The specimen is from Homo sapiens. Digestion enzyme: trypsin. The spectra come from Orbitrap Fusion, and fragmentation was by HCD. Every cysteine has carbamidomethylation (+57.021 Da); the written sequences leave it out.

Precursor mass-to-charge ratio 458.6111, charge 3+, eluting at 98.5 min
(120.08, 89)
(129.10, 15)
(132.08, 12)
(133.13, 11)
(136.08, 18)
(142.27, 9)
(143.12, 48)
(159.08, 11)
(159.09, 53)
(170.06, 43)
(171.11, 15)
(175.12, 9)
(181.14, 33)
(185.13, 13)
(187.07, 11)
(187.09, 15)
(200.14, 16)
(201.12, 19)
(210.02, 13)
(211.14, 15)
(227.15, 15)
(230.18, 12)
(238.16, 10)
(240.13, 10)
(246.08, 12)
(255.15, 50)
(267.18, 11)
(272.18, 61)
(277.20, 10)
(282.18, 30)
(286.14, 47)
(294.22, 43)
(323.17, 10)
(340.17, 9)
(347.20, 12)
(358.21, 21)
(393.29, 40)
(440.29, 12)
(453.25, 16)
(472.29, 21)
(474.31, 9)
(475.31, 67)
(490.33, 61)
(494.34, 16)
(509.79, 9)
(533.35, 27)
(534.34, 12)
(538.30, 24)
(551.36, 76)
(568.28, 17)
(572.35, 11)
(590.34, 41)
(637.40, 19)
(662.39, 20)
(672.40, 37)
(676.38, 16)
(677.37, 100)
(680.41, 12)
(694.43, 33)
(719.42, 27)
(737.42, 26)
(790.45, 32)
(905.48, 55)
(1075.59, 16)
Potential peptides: {"K(+4.03)PLFFGEGTVLR(+6.02)": 0.99}
Formula: C59[13C]6H98[2H]4N16O16; Theoretical neutral mass: 1372.8112 Da; Mass error: +0.2 ppm; Backbone bonds with an ion: 9 of 11; Protein: Cytosolic purine 5'-nucleotidase (NT5C2, P49902); Neutral mass: 1372.811 Da
Matched peaks:
y1+	181.14
y2+	294.22
y3+	393.29
y4+	494.34
y5+	551.36
y6+	680.41
y7+	737.42
b2+	230.18
b4+	490.33
b5+	637.40
b6+	694.43
y2-NH3+	277.20
y5-H2O+	533.35
y5-NH3+	534.34
y5-H2O++	267.18
y6-H2O+	662.39
y7-H2O+	719.42
int PLF	358.21
F immonium	120.08